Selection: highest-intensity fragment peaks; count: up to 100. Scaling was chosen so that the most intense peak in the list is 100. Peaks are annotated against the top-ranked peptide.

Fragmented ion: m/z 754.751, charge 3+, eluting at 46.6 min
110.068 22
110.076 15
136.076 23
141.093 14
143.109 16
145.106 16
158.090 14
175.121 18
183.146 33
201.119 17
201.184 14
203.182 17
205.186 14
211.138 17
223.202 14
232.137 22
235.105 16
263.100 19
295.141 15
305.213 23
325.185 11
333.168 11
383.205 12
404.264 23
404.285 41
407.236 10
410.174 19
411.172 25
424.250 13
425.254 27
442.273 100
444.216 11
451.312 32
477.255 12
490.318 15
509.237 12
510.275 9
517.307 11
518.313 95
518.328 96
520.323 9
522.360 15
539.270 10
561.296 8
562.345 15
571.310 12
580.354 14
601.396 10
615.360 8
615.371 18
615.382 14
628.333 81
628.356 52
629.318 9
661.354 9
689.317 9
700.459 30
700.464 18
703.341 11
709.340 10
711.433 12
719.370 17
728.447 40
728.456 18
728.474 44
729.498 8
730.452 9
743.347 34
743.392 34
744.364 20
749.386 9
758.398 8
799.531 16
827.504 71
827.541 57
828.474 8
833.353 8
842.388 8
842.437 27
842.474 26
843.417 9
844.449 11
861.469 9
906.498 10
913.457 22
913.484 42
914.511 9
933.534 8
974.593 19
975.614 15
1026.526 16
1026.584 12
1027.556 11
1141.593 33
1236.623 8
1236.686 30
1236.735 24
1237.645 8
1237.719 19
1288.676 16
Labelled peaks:
m/z 175.121: y1+ +R
m/z 232.137: y2+ +G
m/z 442.273: y4+ +PL
m/z 571.310: y5+ +E
m/z 628.333: y6+ +G
m/z 842.437: y8+ +VD
m/z 913.484: y9+ +A
m/z 1141.593: y11+ +DI
m/z 1288.676: y12+ +F
m/z 404.285: b1+ +[+304.2054]-V
m/z 518.328: b2+ +N
m/z 615.382: b3+ +P
m/z 728.456: b4+ +I
m/z 827.541: b5+ +V
m/z 974.593: b6+ +F
m/z 1236.686: b8+ +FD
m/z 158.090: y1-NH3+
m/z 425.254: y4-NH3+
m/z 711.433: b4-NH3+
m/z 700.464: a4+
m/z 410.174: int FFD
m/z 509.237: int VFFD
m/z 305.213: intact tag
Sequence: [+304.2054]-VNPIVFFDIAVDGEPLGR (very strong, 99%)
Modifications: an iTRAQ 8-plex tag on the N-terminus; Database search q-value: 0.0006; Measured neutral mass: 2261.231 Da

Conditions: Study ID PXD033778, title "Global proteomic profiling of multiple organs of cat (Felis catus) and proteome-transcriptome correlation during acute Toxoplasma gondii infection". The sample originates from Felis catus. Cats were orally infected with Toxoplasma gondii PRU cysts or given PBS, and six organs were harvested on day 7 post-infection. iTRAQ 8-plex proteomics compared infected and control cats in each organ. Conditions of this sample: time: 7 days post-infection. Digested with trypsin. MS/MS acquired on TripleTOF 5600.